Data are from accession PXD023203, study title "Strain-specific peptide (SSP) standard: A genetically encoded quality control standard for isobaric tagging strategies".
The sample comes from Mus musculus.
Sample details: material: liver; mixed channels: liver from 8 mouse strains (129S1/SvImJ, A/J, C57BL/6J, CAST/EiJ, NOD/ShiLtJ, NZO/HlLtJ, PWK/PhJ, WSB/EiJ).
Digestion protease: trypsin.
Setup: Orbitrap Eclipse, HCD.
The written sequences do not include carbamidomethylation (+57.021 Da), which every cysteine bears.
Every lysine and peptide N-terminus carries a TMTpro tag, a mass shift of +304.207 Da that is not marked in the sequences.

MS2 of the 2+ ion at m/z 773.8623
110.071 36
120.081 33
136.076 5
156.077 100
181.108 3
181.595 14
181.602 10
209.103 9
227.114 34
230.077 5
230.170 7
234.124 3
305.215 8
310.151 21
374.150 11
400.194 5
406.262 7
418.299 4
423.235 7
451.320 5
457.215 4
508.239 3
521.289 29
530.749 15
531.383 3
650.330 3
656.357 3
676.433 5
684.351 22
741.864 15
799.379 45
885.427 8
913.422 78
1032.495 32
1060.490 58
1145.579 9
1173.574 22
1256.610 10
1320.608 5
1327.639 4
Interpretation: TDYDNFLM[+15.9949]AH, 99%
Mods: oxidation on M8
Chemical formula: C62[13C]7H100N14[15N]2O22S
Monoisotopic mass: 1545.7094 Da
Error: +0.4 ppm
Explained intensity: 88%
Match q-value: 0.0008
Specificity: one end was not made by the enzyme
Residues whose order the peaks leave open: none
Marked peaks: y1 at 156.077 | b5 at 913.422 | b6 at 1060.490 | b4 at 799.379 | immonium H at 110.071 | y2 at 227.114 | immonium F at 120.081 | a6 at 1032.495 | b2 at 521.289 | b3 at 684.351 | b7 at 1173.574 | y3-CH4SO at 310.151 | precursor-CH4SO^2 at 741.864 | y3 at 374.150 | b8-CH4SO at 1256.610 | y2-H2O at 209.103 | a7 at 1145.579 | intact tag at 305.215 | a5 at 885.427 | b1 at 406.262 | y4-CH4SO at 423.235 | immonium Y at 136.076 | int(DN) at 230.077 | b8 at 1320.608 | b9-CH4SO at 1327.639 | a3 at 656.357